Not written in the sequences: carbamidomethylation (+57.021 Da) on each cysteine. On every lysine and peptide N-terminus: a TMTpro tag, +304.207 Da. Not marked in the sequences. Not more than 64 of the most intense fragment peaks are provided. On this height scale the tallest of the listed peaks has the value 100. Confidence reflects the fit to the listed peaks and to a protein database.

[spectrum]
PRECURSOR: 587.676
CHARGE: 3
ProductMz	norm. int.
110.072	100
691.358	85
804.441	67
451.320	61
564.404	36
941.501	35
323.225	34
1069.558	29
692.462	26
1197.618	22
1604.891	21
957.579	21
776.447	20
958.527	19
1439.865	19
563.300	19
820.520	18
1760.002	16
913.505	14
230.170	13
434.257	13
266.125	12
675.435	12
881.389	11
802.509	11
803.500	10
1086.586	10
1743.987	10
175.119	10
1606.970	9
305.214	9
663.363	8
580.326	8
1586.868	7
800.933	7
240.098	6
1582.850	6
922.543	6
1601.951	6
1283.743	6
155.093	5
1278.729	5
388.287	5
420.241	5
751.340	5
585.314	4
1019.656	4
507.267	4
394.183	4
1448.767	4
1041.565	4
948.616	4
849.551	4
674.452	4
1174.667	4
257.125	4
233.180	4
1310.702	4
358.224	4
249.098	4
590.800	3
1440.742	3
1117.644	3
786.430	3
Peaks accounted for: H immonium at 110.072; QQ internal at 257.125; HQ internal at 266.125; intact tag at 305.214; HQQ internal at 394.183; b1 at 434.257; y1 at 451.320; QIHQ internal at 507.267; b2 at 563.300; y2 at 564.404; b7-NH3^2+ at 590.800; a3 at 663.363; y3-H2O at 674.452; y3-NH3 at 675.435; b3 at 691.358; y3 at 692.462; a4 at 776.447; b4-H2O at 786.430; y4-H2O at 802.509; y4-NH3 at 803.500; b4 at 804.441; y4 at 820.520; a5 at 913.505; b5 at 941.501; y5 at 957.579; a6 at 1041.565; b6 at 1069.558; b7 at 1197.618; b8 at 1310.702
Putative IDs: {"EEQIHQQIK": "secure, 99%"}
PTMs: only the fixed ones
Elemental formula: C65[13C]14H131N17[15N]4O23
Monoisotopic mass: 1760.0078 Da
Bond coverage: 8 of 8
Protein match: Dihydrolipoamide acetyltransferase component of pyruvate dehydrogenase complex (DBT, A0A9F2MVG4)
Taxon: Python bivittatus
Order not shown by the fragments: none

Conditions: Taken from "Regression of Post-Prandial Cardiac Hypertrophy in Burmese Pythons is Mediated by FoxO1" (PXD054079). The material is from Python bivittatus. Experimental condition: material: heart ventricle tissue; mixed: pooled feeding timepoints (TMT multiplex). The peptides result from digestion with trypsin. Data were collected on Q Exactive HF-X. Fragment m/z values are singly charged equivalents where a charge could be assigned, and as recorded otherwise.